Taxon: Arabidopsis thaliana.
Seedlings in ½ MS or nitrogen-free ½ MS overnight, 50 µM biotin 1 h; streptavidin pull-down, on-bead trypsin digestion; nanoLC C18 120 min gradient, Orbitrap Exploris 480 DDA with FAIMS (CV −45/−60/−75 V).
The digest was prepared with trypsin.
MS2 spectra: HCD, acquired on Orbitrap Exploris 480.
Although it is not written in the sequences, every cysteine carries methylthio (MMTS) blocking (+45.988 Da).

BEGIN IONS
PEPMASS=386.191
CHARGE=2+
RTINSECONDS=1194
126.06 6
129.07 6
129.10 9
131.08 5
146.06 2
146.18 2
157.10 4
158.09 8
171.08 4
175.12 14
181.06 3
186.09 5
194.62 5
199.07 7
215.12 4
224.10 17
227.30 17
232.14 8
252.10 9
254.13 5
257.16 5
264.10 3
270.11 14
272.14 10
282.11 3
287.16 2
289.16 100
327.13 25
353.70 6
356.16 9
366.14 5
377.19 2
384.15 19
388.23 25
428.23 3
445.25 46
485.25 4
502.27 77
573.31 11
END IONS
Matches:
* [-18.0106]-ESAGGVGGR - 0.75
Identified fragments: 289.16: y3, 502.27: y6, 445.25: y5, 327.13: b4, 388.23: y4, 384.15: b5, 175.12: y1, 270.11: b3, 573.31: y7, 272.14: y3-NH3, 356.16: a5, 252.10: b3-H2O, 129.10: internal GV-CO, 158.09: y1-NH3, 232.14: y2, 199.07: b2, 129.07: internal AG, 186.09: internal AGG, 194.62: y4++, 366.14: b5-H2O, 171.08: a2, 215.12: y2-NH3, 485.25: y6-NH3, 157.10: internal GV, 181.06: b2-H2O, 428.23: y5-NH3, 377.19: prec-H2O++, 287.16: y7++